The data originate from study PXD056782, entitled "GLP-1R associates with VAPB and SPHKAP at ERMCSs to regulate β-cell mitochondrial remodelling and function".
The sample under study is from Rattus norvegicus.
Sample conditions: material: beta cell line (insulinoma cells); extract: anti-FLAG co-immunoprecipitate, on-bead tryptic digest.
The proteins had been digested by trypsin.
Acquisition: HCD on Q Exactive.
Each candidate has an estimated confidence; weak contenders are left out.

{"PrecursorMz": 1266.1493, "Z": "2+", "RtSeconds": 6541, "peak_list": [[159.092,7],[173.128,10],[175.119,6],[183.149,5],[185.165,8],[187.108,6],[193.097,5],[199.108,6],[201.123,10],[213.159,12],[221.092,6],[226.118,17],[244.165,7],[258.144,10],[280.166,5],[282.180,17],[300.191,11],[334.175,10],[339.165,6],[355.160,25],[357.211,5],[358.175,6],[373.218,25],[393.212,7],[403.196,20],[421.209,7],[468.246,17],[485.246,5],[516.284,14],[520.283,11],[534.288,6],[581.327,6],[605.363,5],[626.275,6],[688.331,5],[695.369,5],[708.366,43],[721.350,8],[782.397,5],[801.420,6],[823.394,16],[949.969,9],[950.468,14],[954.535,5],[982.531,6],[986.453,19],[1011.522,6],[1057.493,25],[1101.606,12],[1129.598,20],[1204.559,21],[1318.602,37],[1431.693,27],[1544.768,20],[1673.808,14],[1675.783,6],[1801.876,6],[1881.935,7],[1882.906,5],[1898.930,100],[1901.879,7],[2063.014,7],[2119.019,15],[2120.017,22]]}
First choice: LVSIGYPQELLNFAYDSTFPTR - 99%
Chemical formula: C118H175N27O35 | Theoretical neutral mass: 2530.2744 Da | Matched intensity: 75% | Bonds covered: 17 of 21 | Source protein: Cytosolic purine 5'-nucleotidase (Nt5c2, D3ZMY7) | Protein's organism: Rattus norvegicus | Neutral mass: 2530.284 Da | Order not fixed by the main ion series: L1-V2, G5-Y6, S17-T18, P20-T21
Annotation: y1 at 175.119 | y3 at 373.218 | y4 at 520.283 | y6 at 708.366 | y7 at 823.394 | y8 at 986.453 | y9 at 1057.493 | y10 at 1204.559 | y11 at 1318.602 | y12 at 1431.693 | y13 at 1544.768 | y14 at 1673.808 | y15 at 1801.876 | y16 at 1898.930 | y16^2+ at 949.969 | y18 at 2119.019 | b2 at 213.159 | b3 at 300.191 | b3-H2O at 282.180 | a2 at 185.165 | internal-SI-CO at 173.128 | internal-VS at 187.108 | internal-GY-CO at 193.097 | internal-PT at 199.108 | internal-SI at 201.123 | internal-GY at 221.092 | internal-PQ at 226.118 | internal-SIG at 258.144 | internal-IGY at 334.175 | internal-PQE at 355.160 | internal-VSIG at 357.211 | internal-SIGY at 421.209 | internal-PQEL at 468.246 | internal-PQELL at 581.327 | internal-PQELLN at 695.369 | y16^2+ M+1 at 950.468 | y18 M+1 at 2120.017